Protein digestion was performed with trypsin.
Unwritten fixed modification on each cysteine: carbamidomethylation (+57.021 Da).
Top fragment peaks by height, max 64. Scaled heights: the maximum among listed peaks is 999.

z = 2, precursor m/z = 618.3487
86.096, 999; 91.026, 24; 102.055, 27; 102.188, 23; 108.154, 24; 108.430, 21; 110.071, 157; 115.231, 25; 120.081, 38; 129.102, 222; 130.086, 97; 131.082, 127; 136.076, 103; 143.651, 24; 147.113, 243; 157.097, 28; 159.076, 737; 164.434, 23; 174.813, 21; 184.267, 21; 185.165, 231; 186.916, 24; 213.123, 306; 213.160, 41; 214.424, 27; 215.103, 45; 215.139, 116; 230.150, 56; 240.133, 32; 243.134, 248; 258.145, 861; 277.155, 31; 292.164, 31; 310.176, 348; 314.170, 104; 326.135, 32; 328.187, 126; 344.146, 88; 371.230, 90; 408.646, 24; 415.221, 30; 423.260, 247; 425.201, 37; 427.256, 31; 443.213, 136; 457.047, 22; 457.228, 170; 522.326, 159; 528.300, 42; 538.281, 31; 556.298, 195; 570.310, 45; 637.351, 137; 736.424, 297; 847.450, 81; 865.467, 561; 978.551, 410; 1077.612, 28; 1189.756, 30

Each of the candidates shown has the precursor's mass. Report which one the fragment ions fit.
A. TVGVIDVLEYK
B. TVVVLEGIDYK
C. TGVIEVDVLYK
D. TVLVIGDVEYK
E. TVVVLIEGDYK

Candidate C, TGVIEVDVLYK. Matches (b and y ions) = 4 for A, 4 for B, 12 for C, 3 for D and 3 for E.

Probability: 0.99
Annotation:
147.113	y1 +K
310.176	y2 +Y
423.260	y3 +L
522.326	y4 +V
637.351	y5 +D
736.424	y6 +V
865.467	y7 +E
978.551	y8 +I
1077.612	y9 +V
159.076	b2 +TG
258.145	b3 +V
371.230	b4 +I
129.102	y1-H2O
130.086	y1-NH3
292.164	y2-H2O
847.450	y7-H2O
240.133	b3-H2O
131.082	a2
230.150	a3
157.097	internal-GV
185.165	internal-VI-CO
213.160	internal-VI
215.103	internal-VD
215.139	internal-IE-CO
243.134	internal-IE
277.155	internal-LY
314.170	internal-VDV
326.135	internal-EVD-H2O
328.187	internal-DVL
344.146	internal-EVD
427.256	internal-VDVL
443.213	internal-EVDV
457.228	internal-IEVD
86.096	immonium L/I
102.055	immonium E
136.076	immonium Y